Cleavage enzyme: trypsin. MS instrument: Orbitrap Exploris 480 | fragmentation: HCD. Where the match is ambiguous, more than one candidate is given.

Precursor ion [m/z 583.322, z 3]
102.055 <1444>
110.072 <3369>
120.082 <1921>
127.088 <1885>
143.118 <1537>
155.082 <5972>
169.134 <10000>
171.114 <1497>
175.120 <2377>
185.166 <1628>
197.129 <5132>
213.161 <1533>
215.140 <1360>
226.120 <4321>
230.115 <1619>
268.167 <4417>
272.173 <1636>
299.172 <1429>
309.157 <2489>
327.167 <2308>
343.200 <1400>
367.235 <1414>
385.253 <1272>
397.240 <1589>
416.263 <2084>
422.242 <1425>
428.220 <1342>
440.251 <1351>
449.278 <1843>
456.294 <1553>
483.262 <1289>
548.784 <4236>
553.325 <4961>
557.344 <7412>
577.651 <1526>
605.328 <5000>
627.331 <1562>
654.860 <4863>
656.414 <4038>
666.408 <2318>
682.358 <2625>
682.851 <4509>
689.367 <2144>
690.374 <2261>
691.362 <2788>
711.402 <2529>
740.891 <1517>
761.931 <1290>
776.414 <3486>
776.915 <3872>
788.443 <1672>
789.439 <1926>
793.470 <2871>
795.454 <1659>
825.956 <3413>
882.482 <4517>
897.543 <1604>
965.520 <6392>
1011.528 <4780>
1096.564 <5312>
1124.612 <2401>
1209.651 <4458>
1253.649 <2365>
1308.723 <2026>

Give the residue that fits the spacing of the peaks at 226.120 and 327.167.
Taking the difference yields 101.047, in agreement with threonine (T), residue mass 101.048.

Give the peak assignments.
175.120 (y1+ +R), 272.173 (y2+ +P), 385.253 (y3+ +L), 456.294 (y4+ +A), 557.344 (y5+ +T), 656.414 (y6+ +V), 793.470 (y7+ +H), 397.240 (y7++), 965.520 (y9+ +GD), 483.262 (y9++), 1096.564 (y10+ +M), 548.784 (y10++), 1209.651 (y11+ +L), 605.328 (y11++), 1308.723 (y12+ +V), 654.860 (y12++), 711.402 (y13++ +I), 761.931 (y14++ +T), 825.956 (y16++ +GA), 155.082 (b2+ +PG), 226.120 (b3+ +A), 327.167 (b4+ +T), 440.251 (b5+ +I), 682.358 (b14++), 788.443 (y15-H2O++), 309.157 (b4-H2O+), 422.242 (b5-H2O+), 127.088 (a2+), 299.172 (a4+), 577.651 (precursor-NH3+++), 185.166 (internal-IV-CO), 197.129 (internal-TI-H2O), 213.161 (internal-IV), 215.140 (internal-TI), 230.115 (internal-GAT), 343.200 (internal-GATI), 110.072 (imm. H)

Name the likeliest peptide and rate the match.
PGATIVLMGDHVTALPR, very strong, 99%

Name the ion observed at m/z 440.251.
The signal at m/z 440.251 is annotated b5+: the first 5 residues (PGATI), charge 1+.

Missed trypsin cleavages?
None present.

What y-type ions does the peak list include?
y1, y2, y3, y4, y5, y6, y7, y9, y10, y11, y12, y13, y14 and y16.